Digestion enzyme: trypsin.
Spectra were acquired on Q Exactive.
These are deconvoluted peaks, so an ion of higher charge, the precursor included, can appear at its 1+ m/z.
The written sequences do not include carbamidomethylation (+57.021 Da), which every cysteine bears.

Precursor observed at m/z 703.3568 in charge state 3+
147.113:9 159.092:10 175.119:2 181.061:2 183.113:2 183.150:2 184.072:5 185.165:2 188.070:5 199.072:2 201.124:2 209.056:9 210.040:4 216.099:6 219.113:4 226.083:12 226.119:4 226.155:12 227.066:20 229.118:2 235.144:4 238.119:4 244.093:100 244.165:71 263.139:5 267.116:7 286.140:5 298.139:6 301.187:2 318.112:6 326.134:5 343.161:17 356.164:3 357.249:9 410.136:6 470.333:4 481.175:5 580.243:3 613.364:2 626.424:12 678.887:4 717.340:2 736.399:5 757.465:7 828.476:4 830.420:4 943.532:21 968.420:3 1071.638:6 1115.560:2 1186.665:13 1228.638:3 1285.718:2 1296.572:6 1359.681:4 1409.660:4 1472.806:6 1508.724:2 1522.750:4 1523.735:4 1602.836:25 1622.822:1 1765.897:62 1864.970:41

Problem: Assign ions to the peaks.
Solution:
147.113 y1
244.165 y2
357.249 y3
470.333 y4
626.424 y6
757.465 y7
1071.638 y9
1186.665 y10
678.887 y12++
736.399 y13++
1602.836 y14
1765.897 y15
1864.970 y16
244.093 b2
343.161 b3
226.155 y2-H2O
226.083 b2-H2O
227.066 b2-NH3
326.134 b3-NH3
216.099 a2
235.144 internal-VY-CO
263.139 internal-VY
286.140 internal-DAV
318.112 internal-MDA
410.136 internal-YMD
481.175 internal-YMDA
159.092 W immonium

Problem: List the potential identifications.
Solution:
#1 DQVYMDAVDKWMGVLLPK (0.99)

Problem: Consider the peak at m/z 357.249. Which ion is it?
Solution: For m/z 357.249, the assignment is y3: the last 3 residues (LPK), charge 1+.

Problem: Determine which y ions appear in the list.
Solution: y1, y2, y3, y4, y6, y7, y9, y10, y12, y13, y14, y15 and y16.

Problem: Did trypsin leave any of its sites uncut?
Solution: The sequence shows 1: after K10.